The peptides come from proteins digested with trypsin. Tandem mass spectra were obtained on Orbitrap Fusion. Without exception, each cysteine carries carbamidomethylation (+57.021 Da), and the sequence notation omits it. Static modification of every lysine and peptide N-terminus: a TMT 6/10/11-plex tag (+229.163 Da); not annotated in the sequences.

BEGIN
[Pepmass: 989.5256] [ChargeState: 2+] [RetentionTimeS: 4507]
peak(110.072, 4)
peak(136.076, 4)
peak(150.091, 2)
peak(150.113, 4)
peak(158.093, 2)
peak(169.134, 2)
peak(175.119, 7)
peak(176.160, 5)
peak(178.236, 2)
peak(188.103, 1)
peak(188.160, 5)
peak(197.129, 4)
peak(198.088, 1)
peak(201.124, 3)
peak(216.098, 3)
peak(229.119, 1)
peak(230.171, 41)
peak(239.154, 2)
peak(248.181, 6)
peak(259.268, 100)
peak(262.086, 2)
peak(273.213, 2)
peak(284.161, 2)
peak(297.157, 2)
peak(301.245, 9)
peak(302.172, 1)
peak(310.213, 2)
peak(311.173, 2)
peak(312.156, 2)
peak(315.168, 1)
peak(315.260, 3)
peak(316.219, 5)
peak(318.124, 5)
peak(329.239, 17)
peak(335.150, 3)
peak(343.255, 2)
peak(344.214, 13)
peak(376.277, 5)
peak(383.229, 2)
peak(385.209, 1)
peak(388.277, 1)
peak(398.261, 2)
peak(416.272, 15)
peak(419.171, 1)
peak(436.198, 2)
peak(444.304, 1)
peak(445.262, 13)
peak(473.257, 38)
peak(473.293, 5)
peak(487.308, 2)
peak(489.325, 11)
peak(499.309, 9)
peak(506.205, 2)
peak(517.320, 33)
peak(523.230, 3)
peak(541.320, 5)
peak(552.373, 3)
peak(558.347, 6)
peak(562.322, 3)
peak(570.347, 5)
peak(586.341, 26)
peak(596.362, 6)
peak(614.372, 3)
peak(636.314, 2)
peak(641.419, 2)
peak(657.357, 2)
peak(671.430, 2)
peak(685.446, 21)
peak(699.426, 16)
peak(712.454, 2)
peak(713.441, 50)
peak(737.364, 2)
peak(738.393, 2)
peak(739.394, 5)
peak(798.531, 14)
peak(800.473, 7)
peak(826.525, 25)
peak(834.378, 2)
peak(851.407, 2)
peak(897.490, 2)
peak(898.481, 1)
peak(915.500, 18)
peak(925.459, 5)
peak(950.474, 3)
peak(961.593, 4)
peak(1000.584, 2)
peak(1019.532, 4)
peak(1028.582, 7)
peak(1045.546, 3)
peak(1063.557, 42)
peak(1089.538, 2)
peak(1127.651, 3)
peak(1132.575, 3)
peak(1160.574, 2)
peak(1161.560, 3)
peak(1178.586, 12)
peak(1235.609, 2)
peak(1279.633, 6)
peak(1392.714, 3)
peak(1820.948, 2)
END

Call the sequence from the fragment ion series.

Since the precursor at m/z 989.5256 has charge 2+, its neutral mass is 1977.037 Da.

Series: y; read from: C-terminus; start: water plus a proton (19.018):
y1 175.119: +156.101 = R
y2 335.150: +160.031 = C(+57.02)
y3 436.198: +101.048 = T
y4 523.230: +87.032 = S
y5 636.314: +113.084 = L/I
y6 737.364: +101.050 = T
y7 851.407: +114.043 = N
y8 950.474: +99.067 = V
y9 1063.557: +113.083 = L/I
y10 1178.586: +115.029 = a gap consistent with D
y11 1279.633: +101.047 = T
y12 1392.714: +113.081 = L/I
End of the y ladder to MH+: 585.33 = unidentified residues

From a start of one proton (1.007), the b ions read from the N-terminal end:
b1 344.214: +343.207 = N with the terminal +229.16
b2 473.257: +129.043 = E
b3 586.341: +113.084 = L/I
b4 699.426: +113.085 = L/I
b5 800.473: +101.047 = T
b6 915.500: +115.027 = a gap consistent with D
b7 1028.582: +113.082 = L/I
b8 1127.651: +99.069 = V

That gives NELLT(115.027 Da)LVNTLSTCR; these steps do not settle the rest. L stands for leucine or isoleucine, which have the same mass.

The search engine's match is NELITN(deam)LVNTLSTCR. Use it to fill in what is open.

N(deam) accounts for the 115.027 gap (calc. 115.027).
Total: 1977.040 Da calculated, 1977.037 Da from the precursor.

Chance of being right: 99%
Peak labels: 175.12 is y1, 335.15 is y2, 436.20 is y3, 523.23 is y4, 636.31 is y5, 737.36 is y6, 851.41 is y7, 950.47 is y8, 1063.56 is y9, 1178.59 is y10, 1279.63 is y11, 1392.71 is y12, 344.21 is b1, 473.26 is b2, 586.34 is b3, 699.43 is b4, 800.47 is b5, 915.50 is b6, 1028.58 is b7, 1127.65 is b8, 158.09 is y1-NH3, 318.12 is y2-NH3, 419.17 is y3-NH3, 506.21 is y4-NH3, 834.38 is y7-NH3, 1045.55 is y9-H2O, 1160.57 is y10-H2O, 1161.56 is y10-NH3, 897.49 is b6-H2O, 898.48 is b6-NH3, 316.22 is a1, 445.26 is a2, 558.35 is a3, 671.43 is a4, 1000.58 is a7, 284.16 is int. TLS-H2O, 297.16 is int. VNT-H2O, 302.17 is int. TLS, 315.17 is int. VNT, 230.17 is cleaved tag